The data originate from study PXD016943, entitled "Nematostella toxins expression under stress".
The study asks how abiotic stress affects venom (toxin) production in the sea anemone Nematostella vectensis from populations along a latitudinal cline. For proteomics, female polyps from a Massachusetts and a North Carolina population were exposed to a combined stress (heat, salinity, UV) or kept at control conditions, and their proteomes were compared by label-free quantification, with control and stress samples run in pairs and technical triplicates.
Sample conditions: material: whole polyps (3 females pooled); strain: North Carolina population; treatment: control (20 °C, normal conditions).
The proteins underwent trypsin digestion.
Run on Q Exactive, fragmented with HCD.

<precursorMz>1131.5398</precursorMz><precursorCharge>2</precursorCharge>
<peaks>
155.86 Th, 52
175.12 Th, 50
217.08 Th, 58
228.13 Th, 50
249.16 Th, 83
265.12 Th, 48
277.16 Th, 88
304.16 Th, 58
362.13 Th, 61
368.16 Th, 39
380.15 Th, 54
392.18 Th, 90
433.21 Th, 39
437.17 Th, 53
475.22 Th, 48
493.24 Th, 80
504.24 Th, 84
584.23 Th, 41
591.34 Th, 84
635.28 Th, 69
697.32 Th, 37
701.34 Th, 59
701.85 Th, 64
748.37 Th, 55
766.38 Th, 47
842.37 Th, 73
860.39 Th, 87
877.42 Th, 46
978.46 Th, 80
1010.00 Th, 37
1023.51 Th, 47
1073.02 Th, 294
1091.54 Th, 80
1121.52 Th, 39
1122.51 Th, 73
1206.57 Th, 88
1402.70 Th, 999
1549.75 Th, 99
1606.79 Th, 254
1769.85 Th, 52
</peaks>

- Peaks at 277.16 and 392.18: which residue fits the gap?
  Between the peaks lies a gap of 115.02, matching aspartate (D), for which the residue mass is 115.03.

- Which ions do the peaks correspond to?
    175.12 y(1) +R
  304.16 y(2) +E
  433.21 y(3) +E
  504.24 y(4) +A
  635.28 y(5) +M
  748.37 y(6) +L
  877.42 y(7) +E
  978.46 y(8) +T
  1091.54 y(9) +L
  1206.57 y(10) +D
  1402.70 y(12) +PV
  701.85 y(12)++
  1549.75 y(13) +F
  1606.79 y(14) +G
  1769.85 y(15) +Y
  277.16 b(2) +LY
  392.18 b(3) +D
  493.24 b(4) +T
  860.39 b(7) +YGF
  766.38 y(13)-H2O++
  475.22 b(4)-H2O
  842.37 b(7)-H2O
  249.16 a(2)
  217.08 DT internal
  265.12 TY internal
  362.13 YDT-H2O internal
  368.16 YGF internal
  380.15 YDT internal
  437.17 DTYG internal

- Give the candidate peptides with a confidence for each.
  LYDTYGFPVDLTELMAEER (confidence 99%)

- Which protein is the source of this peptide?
  Alanine--tRNA ligase (NEMVEDRAFT_v1g189992, A7SHU9), residues 412 to 430.

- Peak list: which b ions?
  b2, b3, b4 and b7.

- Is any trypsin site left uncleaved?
  Count: 0.

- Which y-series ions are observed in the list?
  y1, y2, y3, y4, y5, y6, y7, y8, y9, y10, y12, y13, y14 and y15.